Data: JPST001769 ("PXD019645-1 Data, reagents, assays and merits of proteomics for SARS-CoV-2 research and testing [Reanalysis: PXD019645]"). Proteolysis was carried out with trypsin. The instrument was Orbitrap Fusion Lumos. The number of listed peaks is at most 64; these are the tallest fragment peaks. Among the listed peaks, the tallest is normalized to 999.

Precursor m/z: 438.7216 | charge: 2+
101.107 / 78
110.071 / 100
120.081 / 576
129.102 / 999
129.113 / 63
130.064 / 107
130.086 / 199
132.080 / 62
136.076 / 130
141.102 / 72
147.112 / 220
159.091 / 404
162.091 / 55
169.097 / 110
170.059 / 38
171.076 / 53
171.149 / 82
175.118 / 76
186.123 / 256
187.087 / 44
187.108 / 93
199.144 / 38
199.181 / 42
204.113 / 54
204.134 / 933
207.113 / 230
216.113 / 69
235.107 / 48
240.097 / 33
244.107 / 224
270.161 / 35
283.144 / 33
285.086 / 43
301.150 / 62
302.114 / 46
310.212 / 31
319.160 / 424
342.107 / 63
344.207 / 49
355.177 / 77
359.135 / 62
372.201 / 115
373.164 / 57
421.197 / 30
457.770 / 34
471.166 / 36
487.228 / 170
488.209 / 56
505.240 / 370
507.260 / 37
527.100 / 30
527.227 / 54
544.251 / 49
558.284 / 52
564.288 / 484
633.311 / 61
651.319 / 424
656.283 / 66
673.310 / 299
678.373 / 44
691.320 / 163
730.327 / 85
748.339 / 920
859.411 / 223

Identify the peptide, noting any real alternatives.
KGWWDGK
P(correct): 99%

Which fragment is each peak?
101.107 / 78 a1
110.071 / 100 unknown
120.081 / 576 unknown
129.102 / 999 y1-H2O
129.113 / 63 unknown
130.064 / 107 unknown
130.086 / 199 y1-NH3
132.080 / 62 unknown
136.076 / 130 unknown
141.102 / 72 unknown
147.112 / 220 y1
159.091 / 404 immonium W
162.091 / 55 unknown
169.097 / 110 b2-NH3
170.059 / 38 unknown
171.076 / 53 unknown
171.149 / 82 unknown
175.118 / 76 unknown
186.123 / 256 b2
187.087 / 44 unknown
187.108 / 93 y2-NH3
199.144 / 38 unknown
199.181 / 42 unknown
204.113 / 54 unknown
204.134 / 933 y2
207.113 / 230 unknown
216.113 / 69 internal GW-CO
235.107 / 48 unknown
240.097 / 33 unknown
244.107 / 224 internal GW
270.161 / 35 unknown
283.144 / 33 unknown
285.086 / 43 unknown
301.150 / 62 y3-H2O
302.114 / 46 internal WD
310.212 / 31 unknown
319.160 / 424 y3
342.107 / 63 unknown
344.207 / 49 a3
355.177 / 77 b3-NH3
359.135 / 62 internal WDG
372.201 / 115 b3
373.164 / 57 internal WW
421.197 / 30 unknown
457.770 / 34 unknown
471.166 / 36 unknown
487.228 / 170 y4-H2O
488.209 / 56 y4-NH3
505.240 / 370 y4
507.260 / 37 unknown
527.100 / 30 unknown
527.227 / 54 unknown
544.251 / 49 unknown
558.284 / 52 b4
564.288 / 484 unknown
633.311 / 61 unknown
651.319 / 424 unknown
656.283 / 66 b5-NH3
673.310 / 299 b5
678.373 / 44 unknown
691.320 / 163 y5
730.327 / 85 b6
748.339 / 920 y6
859.411 / 223 unknown

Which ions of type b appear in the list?
b2, b3, b4, b5 and b6.

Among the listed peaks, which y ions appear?
y1, y2, y3, y4, y5 and y6.